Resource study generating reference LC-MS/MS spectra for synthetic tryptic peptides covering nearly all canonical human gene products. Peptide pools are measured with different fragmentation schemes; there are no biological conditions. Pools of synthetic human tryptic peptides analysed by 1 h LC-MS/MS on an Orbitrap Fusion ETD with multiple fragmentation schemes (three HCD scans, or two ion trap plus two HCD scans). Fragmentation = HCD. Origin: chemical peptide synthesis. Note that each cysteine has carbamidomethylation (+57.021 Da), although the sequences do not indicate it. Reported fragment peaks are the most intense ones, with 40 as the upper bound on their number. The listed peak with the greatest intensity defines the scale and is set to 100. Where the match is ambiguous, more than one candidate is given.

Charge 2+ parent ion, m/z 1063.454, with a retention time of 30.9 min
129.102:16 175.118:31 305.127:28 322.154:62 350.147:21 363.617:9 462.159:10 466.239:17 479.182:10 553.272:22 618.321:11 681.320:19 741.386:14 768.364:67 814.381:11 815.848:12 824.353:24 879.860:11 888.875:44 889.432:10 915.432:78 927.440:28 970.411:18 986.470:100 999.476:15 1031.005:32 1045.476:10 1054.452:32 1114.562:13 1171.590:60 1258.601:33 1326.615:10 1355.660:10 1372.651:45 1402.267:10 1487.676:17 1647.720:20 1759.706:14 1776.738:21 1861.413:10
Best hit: WYECDNSGKAFSQSSGFR (prob. 0.99)
Mods: only the fixed ones
Chemical formula: C92H128N26O31S
Bonds covered: 15 of 17
Measured neutral mass: 2124.893 Da
Residues the ladder does not order: S15-F17
Marked peaks: 175.118 -> y1, 322.154 -> a2, 350.147 -> b2, 466.239 -> y4, 479.182 -> b3, 553.272 -> y5, 681.320 -> y6, 768.364 -> y7, 815.848 -> y15-NH3++, 824.353 -> y15++, 879.860 -> y16-H2O++, 888.875 -> y16++, 915.432 -> y8, 970.411 -> y17++, 986.470 -> y9, 1054.452 -> precursor-H2O++, 1114.562 -> y10, 1171.590 -> y11, 1258.601 -> y12, 1355.660 -> y13-NH3, 1372.651 -> y13, 1487.676 -> y14, 1647.720 -> y15, 1759.706 -> y16-NH3, 1776.738 -> y16